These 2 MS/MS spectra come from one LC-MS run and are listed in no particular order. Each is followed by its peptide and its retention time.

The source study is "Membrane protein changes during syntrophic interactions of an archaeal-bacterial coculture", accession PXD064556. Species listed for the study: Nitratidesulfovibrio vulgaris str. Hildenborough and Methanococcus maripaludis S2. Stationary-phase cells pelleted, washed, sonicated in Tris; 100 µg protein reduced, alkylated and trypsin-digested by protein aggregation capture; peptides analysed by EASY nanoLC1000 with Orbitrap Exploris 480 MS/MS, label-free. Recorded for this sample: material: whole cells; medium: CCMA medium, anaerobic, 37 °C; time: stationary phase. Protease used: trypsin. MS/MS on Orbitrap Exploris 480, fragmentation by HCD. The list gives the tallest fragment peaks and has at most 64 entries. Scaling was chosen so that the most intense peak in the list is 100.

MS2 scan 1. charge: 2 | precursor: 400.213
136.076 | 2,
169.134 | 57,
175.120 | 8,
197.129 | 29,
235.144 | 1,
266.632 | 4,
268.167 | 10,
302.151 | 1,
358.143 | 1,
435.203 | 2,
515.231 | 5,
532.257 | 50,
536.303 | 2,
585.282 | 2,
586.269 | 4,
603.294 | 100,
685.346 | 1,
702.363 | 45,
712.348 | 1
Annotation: y1 +R (175.120); y3 +ME (435.203); y4 +P (532.257); y4 2+ (266.632); y5 +A (603.294); y5 2+ (302.151); y6 +V (702.363); b2 +PV (197.129); b3 +A (268.167); y4-NH3 (515.231); y5-H2O (585.282); y5-NH3 (586.269); a2 (169.134); internal-PME (358.143)
Proposed peptide: PVAPMER
Confidence: 0.99
Retention time: 22.8 min

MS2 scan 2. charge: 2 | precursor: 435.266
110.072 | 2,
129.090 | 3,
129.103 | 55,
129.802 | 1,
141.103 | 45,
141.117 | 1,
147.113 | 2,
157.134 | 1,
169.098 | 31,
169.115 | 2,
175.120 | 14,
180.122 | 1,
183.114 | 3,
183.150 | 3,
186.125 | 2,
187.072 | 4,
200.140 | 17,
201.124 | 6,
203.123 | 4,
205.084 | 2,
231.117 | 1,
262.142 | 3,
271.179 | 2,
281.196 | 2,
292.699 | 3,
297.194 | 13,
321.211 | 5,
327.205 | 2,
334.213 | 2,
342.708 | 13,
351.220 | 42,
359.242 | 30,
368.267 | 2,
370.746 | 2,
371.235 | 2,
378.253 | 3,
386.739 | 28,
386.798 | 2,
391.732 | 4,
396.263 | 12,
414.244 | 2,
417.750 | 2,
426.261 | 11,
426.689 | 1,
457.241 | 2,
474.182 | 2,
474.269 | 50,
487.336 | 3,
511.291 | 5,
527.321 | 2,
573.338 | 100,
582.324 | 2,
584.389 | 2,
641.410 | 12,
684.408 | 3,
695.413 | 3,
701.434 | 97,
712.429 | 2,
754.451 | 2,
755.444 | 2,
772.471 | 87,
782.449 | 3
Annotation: y1 +R (175.120); y3 +AI (359.242); y4 +D (474.269); y5 +V (573.338); y6 +K (701.434); y6 2+ (351.220); y7 +A (772.471); y7 2+ (386.739); b2 +PA (169.098); b3 +K (297.194); b4 +V (396.263); b5 +D (511.291); b6 +A (582.324); b7 +I (695.413); y2-NH3 (271.179); y4-NH3 (457.241); y6-NH3 (684.408); y6-NH3 2+ (342.708); y7-NH3 (755.444); b4-H2O (378.253); a2 (141.103); a4 (368.267); prec-H2O 2+ (426.261); internal-DA (187.072); internal-AK (200.140)
Proposed peptide: PAKVDAIR
Confidence: 0.99
Retention time: 8.4 min